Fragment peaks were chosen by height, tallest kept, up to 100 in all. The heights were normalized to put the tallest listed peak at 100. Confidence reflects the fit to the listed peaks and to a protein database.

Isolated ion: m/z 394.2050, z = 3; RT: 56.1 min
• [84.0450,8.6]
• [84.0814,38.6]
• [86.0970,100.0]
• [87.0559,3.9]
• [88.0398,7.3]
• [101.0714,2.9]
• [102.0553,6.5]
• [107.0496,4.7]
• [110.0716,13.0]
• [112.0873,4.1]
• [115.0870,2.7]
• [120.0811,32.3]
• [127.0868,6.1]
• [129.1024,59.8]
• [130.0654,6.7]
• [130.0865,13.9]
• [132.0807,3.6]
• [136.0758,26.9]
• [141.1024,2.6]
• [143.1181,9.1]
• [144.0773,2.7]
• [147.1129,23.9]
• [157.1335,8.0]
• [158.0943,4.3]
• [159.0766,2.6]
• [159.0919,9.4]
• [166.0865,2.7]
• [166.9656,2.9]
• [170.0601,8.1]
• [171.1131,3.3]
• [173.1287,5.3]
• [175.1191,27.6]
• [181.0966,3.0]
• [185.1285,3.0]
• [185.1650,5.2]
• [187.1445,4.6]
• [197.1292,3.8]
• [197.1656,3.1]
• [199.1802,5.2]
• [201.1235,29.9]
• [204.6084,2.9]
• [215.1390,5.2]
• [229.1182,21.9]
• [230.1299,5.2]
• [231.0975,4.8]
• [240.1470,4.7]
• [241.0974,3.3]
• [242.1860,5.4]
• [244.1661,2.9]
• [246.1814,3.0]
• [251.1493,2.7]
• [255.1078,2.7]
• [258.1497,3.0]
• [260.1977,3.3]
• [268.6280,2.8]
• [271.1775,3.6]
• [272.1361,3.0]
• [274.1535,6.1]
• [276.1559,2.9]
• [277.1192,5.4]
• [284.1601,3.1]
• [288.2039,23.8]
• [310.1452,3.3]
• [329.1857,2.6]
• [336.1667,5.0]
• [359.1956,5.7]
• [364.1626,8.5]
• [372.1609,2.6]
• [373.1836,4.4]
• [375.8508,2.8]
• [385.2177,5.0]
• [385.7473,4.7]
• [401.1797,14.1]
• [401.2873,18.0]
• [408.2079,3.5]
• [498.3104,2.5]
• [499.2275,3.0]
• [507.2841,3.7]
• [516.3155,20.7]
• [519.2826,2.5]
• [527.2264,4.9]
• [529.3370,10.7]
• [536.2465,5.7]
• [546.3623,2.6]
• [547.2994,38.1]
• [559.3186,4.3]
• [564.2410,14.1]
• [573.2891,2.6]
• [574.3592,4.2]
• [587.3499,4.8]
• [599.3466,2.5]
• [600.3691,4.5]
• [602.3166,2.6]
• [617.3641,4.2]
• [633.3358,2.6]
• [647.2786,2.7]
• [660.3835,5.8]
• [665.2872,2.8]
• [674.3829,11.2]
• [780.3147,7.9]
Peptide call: DREYTDIIR
Conf.: almost certain, 99%
Modified residues: none
Theoretical neutral mass: 1179.5884 Da
Bonds covered: 7 of 8
Source protein: Ubiquitin-conjugating enzyme E2 R1 (CDC34, P49427)
Residues the ladder does not order: D1-R2
Annotation:
| m/z | ion |
|---|---|
| 175.1191 | y1 |
| 288.2039 | y2 |
| 401.2873 | y3 |
| 516.3155 | y4 |
| 617.3641 | y5 |
| 272.1361 | b2 |
| 401.1797 | b3 |
| 564.2410 | b4 |
| 665.2872 | b5 |
| 780.3147 | b6 |
| 158.0943 | y1-17 |
| 271.1775 | y2-17 |
| 498.3104 | y4-18 |
| 599.3466 | y5-18 |
| 255.1078 | b2-17 |
| 647.2786 | b5-18 |
| 88.0398 | a1 |
| 373.1836 | a3 |
| 536.2465 | a4 |
| 84.0450 | immonium E-18 |
| 86.0970 | immonium L/I |
| 102.0553 | immonium E |
| 112.0873 | immonium R-17 |
| 136.0758 | immonium Y |

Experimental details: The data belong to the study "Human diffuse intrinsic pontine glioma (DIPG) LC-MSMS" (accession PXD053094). The biological source of the sample is Homo sapiens. The protease used was trypsin. Instrument and fragmentation method: Q Exactive HF, HCD.